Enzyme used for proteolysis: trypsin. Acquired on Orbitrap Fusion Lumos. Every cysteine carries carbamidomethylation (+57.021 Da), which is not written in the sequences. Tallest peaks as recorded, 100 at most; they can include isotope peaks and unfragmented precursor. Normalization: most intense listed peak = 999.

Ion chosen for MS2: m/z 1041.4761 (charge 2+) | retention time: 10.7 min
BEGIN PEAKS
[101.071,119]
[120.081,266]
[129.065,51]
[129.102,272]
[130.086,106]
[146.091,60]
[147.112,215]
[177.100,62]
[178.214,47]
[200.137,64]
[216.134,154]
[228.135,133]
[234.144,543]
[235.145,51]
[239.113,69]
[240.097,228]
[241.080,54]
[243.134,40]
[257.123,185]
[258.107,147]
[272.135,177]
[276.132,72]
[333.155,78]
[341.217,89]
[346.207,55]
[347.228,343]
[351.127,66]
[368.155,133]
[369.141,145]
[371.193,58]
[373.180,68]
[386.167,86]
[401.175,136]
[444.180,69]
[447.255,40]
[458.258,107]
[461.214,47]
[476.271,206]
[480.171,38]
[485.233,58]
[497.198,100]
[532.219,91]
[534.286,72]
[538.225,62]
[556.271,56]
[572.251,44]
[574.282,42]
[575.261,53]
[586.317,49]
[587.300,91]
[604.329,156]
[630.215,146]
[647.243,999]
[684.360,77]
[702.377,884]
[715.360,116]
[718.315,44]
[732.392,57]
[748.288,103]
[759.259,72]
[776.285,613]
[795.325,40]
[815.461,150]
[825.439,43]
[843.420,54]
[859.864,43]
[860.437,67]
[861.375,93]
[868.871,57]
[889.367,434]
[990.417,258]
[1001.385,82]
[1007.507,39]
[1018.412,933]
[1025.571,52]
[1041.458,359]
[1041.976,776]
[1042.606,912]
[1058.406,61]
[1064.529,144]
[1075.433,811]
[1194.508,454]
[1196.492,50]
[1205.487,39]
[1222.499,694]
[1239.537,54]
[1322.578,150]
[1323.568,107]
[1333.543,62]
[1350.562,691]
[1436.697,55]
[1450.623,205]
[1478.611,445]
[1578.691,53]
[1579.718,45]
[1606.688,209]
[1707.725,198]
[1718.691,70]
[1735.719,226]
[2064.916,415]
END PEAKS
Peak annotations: 101.071 is imm Q, 120.081 is imm F, 129.102 is y1-H2O, 130.086 is y1-NH3, 147.112 is y1, 216.134 is y2-H2O, 234.144 is y2, 235.145 is y2 iso1, 240.097 is internal-QE-H2O, 243.134 is internal-EL, 257.123 is internal-QQ, 258.107 is internal-QE, 272.135 is b2, 276.132 is internal-FQ, 333.155 is internal-GFQ, 347.228 is y3, 368.155 is internal-QQE-H2O, 371.193 is internal-QEL, 373.180 is a3, 386.167 is internal-QQE, 401.175 is b3, 458.258 is y4-H2O, 461.214 is internal-GFQQ, 476.271 is y4, 532.219 is b4, 538.225 is b9++, 586.317 is y5-H2O, 587.300 is y5-NH3, 604.329 is y5, 630.215 is b5-NH3, 647.243 is b5, 715.360 is y6-NH3, 732.392 is y6, 748.288 is a6, 759.259 is b6-NH3, 776.285 is b6, 795.325 is b13-NH3++, 843.420 is y7-NH3, 860.437 is y7, 861.375 is a7, 889.367 is b7, 990.417 is a8, 1001.385 is b8-NH3, 1007.507 is y8, 1018.412 is b8, 1058.406 is b9-NH3, 1064.529 is y9, 1075.433 is b9, 1194.508 is a10, 1205.487 is b10-NH3, 1222.499 is b10, 1333.543 is b11-NH3, 1350.562 is b11, 1450.623 is a12, 1478.611 is b12, 1606.688 is b13, 1707.725 is a14, 1718.691 is b14-NH3, 1735.719 is b14
Candidate: RDEMDELEGFQQQELSK
Match confidence: 0.99
Could also be: none in contention
Modifications: none | Chemical formula: C86H136N24O34S | Precursor error: +0.2 ppm | Intensity explained: 69% | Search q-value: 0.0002 | Order not fixed by the main ion series: R1-D2